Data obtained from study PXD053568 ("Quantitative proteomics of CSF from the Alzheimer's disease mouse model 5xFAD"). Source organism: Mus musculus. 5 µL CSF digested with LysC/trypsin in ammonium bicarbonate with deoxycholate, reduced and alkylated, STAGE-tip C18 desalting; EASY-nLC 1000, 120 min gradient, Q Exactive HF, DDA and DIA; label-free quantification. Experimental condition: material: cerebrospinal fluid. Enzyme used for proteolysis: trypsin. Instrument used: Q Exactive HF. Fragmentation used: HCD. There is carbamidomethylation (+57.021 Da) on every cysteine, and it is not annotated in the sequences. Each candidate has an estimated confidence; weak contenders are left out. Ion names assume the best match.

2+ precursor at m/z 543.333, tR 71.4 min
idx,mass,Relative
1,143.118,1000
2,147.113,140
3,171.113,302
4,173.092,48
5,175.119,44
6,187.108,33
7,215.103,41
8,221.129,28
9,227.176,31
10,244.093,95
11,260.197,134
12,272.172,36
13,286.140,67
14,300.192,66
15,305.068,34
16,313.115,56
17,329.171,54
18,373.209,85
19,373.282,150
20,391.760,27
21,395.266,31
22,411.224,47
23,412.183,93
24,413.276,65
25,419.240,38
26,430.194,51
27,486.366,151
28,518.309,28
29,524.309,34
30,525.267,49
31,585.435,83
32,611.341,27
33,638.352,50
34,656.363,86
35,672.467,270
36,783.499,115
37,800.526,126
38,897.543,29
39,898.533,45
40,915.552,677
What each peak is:
147.113,y1 +K
260.197,y2 +L
373.282,y3 +L
486.366,y4 +L
585.435,y5 +V
672.467,y6 +S
800.526,y7 +Q
915.552,y8 +D
171.113,b2 +AV
286.140,b3 +D
783.499,y7-NH3
391.760,y7-H2O 2+
897.543,y8-H2O
898.533,y8-NH3
143.118,a2
187.108,internal SV
215.103,internal VD
227.176,internal LL
244.093,internal DQ
300.192,internal SVL
413.276,internal SVLL
430.194,internal VDQS
Matches:
1) AVDQSVLLLK: 0.99
PTMs: none
Formula: C49H88N12O15
Bond coverage: 8 of 9
Neutral mass: 1084.651 Da
Order not fixed by the main ion series: A1-V2